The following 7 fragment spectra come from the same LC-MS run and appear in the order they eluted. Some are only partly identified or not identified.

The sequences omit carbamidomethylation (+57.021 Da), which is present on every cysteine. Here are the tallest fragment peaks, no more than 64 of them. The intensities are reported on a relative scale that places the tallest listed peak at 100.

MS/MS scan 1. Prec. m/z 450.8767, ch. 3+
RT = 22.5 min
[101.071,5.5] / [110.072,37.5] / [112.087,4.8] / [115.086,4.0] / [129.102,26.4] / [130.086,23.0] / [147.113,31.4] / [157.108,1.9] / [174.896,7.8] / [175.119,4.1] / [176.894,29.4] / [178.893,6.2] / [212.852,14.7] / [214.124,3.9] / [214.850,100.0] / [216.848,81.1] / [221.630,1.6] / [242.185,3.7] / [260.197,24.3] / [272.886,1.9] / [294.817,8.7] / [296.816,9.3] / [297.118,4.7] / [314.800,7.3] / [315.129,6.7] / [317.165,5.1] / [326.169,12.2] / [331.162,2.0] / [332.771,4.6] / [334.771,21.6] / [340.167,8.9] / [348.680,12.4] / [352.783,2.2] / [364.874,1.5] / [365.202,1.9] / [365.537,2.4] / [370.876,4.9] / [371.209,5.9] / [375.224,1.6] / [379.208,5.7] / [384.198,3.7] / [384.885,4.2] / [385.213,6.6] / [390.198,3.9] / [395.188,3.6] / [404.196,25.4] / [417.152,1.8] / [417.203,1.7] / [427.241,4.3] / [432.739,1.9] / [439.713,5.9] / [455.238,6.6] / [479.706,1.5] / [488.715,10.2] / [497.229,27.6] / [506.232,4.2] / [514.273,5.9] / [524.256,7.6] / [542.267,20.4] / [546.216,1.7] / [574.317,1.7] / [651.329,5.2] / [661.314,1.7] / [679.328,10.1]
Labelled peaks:
- 147.113: y(1) +K
- 260.197: y(2) +I
- 375.224: y(3) +D
- 574.317: y(5) +QA
- 546.216: b(10)^2+
- 129.102: y(1)-H2O
- 130.086: y(1)-NH3
- 242.185: y(2)-H2O
- 384.198: b(4)-H3PO4
- 455.238: b(5)-H3PO4
- 542.267: b(6)-H3PO4
- 679.328: b(7)-H3PO4
- 340.167: b(7)-H3PO4^2+
- 404.196: b(8)-H3PO4^2+
- 439.713: b(9)-H3PO4^2+
- 497.229: b(10)-H3PO4^2+
- 315.129: internal-QAD
- 101.071: imm(Q)
- 110.072: imm(H)
- 112.087: imm(R-NH3)
Best candidate: RSAS[Phospho]ASHQADIK - tentative or RS[Phospho]ASASHQADIK - doubtful or RSASAS[Phospho]HQADIK - doubtful

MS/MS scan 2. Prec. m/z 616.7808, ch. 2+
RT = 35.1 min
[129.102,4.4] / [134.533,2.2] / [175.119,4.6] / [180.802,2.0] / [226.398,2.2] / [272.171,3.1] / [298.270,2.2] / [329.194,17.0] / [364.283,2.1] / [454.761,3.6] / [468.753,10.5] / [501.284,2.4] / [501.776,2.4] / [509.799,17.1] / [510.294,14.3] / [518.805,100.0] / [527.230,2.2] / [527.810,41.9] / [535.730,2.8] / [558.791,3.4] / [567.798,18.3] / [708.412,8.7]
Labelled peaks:
- 175.119: y(1) +R
- 329.194: y(3) +PG
- 567.798: prec-H3PO4^2+
Best candidate: KS[Phospho]RVSVS[Phospho]PGR - doubtful or KSRVS[Phospho]VS[Phospho]PGR - doubtful or KS[Phospho]RVS[Phospho]VSPGR - doubtful

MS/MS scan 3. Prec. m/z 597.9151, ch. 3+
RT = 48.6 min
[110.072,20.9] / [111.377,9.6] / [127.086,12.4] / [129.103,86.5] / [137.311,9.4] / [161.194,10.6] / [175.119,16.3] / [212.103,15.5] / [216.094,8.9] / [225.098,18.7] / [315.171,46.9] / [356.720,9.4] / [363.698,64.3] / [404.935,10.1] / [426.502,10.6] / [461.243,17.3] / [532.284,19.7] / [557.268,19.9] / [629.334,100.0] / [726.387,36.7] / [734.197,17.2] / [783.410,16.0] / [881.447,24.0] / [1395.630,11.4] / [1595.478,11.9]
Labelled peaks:
- 175.119: y(1) +R
- 461.243: y(5)
- 532.284: y(6) +A
- 629.334: y(7) +P
- 315.171: y(7)^2+
- 726.387: y(8) +P
- 363.698: y(8)^2+
- 783.410: y(9) +G
- 225.098: b(2) +HS
- 110.072: imm(H)
Best candidate: HSSTGDS[Phospho]ADAGPPAAGSAR - doubtful or HSS[Phospho]TGDSADAGPPAAGSAR - doubtful or HSST[Phospho]GDSADAGPPAAGSAR - doubtful

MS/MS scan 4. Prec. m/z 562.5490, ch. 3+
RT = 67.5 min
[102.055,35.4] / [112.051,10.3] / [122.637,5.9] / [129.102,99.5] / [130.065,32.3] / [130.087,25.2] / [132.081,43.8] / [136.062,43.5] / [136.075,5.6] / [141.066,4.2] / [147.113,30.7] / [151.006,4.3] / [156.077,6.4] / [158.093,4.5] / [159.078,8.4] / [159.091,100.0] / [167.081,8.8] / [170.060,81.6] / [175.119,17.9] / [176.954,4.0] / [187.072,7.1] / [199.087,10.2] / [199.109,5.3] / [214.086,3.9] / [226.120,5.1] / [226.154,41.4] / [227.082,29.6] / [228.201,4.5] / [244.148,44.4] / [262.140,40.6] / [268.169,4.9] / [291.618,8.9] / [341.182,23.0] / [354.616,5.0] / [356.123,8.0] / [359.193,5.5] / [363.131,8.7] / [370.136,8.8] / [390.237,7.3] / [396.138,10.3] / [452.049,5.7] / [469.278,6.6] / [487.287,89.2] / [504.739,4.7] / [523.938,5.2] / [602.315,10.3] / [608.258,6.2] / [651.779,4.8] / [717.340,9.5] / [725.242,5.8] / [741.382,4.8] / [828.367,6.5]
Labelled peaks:
- 147.113: y(1) +K
- 262.140: y(2) +D
- 390.237: y(3) +K
- 487.287: y(4) +P
- 244.148: y(4)^2+
- 602.315: y(5) +D
- 717.340: y(6) +D
- 129.102: y(1)-H2O
- 130.087: y(1)-NH3
- 469.278: y(4)-H2O
- 828.367: y(7)-H2O
- 608.258: y(11)-H3PO4^2+
- 341.182: internal-DPK
- 102.055: imm(E)
- 159.091: imm(W)
Best candidate: WGEAS[Phospho]NDEDDPKDK - confident
Calculated monoisotopic mass: 1684.6254 Da

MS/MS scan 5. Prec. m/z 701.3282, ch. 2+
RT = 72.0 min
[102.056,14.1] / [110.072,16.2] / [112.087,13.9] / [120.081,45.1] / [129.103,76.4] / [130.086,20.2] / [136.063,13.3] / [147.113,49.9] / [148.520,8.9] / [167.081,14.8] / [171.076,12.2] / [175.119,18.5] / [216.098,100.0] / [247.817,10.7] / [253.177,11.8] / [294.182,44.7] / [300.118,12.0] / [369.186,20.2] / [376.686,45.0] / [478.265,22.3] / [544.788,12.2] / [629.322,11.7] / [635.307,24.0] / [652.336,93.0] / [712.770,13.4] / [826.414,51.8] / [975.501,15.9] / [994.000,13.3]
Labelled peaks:
- 147.113: y(1) +K
- 294.182: y(2) +F
- 478.265: y(4) +PS
- 216.098: b(2) +TN
- 129.103: y(1)-H2O
- 130.086: y(1)-NH3
- 975.501: y(9)-H3PO4
- 544.788: y(10)-H3PO4^2+
- 826.414: b(8)-H3PO4
- 652.336: prec-H3PO4^2+
- 112.087: imm(R-NH3)
- 120.081: imm(F)
Best candidate: TNLSGRQS[Phospho]PSFK - leaning or TNLS[Phospho]GRQSPSFK - doubtful

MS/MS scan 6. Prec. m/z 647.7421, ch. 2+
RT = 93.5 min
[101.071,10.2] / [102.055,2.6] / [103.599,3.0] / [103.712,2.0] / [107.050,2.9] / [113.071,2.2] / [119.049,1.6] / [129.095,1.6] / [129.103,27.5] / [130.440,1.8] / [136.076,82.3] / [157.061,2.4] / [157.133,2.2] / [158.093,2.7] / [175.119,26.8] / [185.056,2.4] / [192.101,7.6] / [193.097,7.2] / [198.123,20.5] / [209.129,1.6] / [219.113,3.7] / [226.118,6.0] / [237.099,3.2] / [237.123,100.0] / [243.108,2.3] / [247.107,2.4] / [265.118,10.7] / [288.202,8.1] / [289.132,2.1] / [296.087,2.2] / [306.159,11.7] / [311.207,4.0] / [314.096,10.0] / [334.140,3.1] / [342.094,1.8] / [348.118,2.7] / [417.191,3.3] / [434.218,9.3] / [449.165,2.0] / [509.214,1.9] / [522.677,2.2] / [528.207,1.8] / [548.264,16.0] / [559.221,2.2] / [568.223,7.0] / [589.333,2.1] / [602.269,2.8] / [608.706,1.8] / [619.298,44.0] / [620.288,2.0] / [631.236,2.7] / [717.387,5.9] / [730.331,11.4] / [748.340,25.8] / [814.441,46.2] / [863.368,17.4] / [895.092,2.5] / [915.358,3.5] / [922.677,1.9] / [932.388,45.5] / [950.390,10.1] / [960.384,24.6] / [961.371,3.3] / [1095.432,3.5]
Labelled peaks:
- 175.119: y(1) +R
- 306.159: y(2) +M
- 434.218: y(3) +Q
- 548.264: y(4) +N
- 619.298: y(5) +A
- 748.340: y(6) +E
- 863.368: y(7) +D
- 265.118: b(2) +TY
- 158.093: y(1)-NH3
- 289.132: y(2)-NH3
- 417.191: y(3)-NH3
- 602.269: y(5)-NH3
- 730.331: y(6)-H2O
- 932.388: y(8)-H3PO4
- 247.107: b(2)-H2O
- 334.140: b(3)-H3PO4
- 449.165: b(4)-H3PO4
- 237.123: a(2)
- 243.108: internal-NQ
- 101.071: imm(Q)
- 102.055: imm(E)
- 136.076: imm(Y)
Best candidate: TYS[Phospho]DEANQMR - confident
Calculated monoisotopic mass: 1293.4697 Da

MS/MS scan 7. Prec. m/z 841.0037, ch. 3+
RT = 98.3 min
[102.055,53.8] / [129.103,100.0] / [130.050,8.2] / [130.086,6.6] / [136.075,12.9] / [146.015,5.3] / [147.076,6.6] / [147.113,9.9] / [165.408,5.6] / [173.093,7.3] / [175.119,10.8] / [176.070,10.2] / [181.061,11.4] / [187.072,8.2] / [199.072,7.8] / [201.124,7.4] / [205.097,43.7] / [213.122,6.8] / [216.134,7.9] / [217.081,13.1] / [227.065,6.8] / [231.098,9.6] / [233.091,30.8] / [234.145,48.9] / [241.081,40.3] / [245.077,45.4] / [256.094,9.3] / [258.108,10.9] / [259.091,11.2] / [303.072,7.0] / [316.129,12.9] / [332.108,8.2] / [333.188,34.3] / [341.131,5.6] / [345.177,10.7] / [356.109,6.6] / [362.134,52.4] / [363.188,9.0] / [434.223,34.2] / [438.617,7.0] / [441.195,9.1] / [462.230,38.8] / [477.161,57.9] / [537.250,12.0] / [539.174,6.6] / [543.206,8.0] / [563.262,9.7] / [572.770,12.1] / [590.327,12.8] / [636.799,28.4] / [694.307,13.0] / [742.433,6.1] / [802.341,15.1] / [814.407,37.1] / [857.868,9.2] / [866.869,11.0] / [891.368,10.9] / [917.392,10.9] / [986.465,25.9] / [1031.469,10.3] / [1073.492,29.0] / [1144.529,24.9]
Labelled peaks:
- 175.119: y(1) +R
- 333.188: y(3) +GT
- 462.230: y(4) +E
- 590.327: y(5) +K
- 814.407: y(7) +SH
- 986.465: y(9) +GD
- 1073.492: y(10) +S
- 537.250: y(10)^2+
- 1144.529: y(11) +A
- 572.770: y(11)^2+
- 636.799: y(13)^2+ +GA
- 694.307: y(14)^2+ +D
- 802.341: y(16)^2+ +SE
- 866.869: y(17)^2+ +E
- 917.392: y(18)^2+ +T
- 857.868: y(17)-H2O^2+
- 233.091: b(2)-H3PO4
- 362.134: b(3)-H3PO4
- 477.161: b(4)-H3PO4
- 303.072: a(2)
- 187.072: internal-EG
- 199.072: internal-ES-H2O
- 217.081: internal-ES
- 227.065: internal-ED-H2O
- 231.098: internal-TE
- 245.077: internal-ED
- 332.108: internal-SED
- 102.055: imm(E)
- 136.075: imm(Y)
Best candidate: S[Phospho]YEDLTESEDGAASGDSHKEGTR - confident
Calculated monoisotopic mass: 2519.9926 Da

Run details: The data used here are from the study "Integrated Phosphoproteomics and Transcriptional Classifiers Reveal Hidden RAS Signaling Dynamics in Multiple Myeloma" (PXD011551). The sample was taken from Homo sapiens. Sample details: health: multiple myeloma; strain: MM.1S; extract: phosphopeptide enrichment (Fe3+-IMAC). Protein digestion was performed with trypsin. MS/MS on Q Exactive Plus, fragmentation by HCD.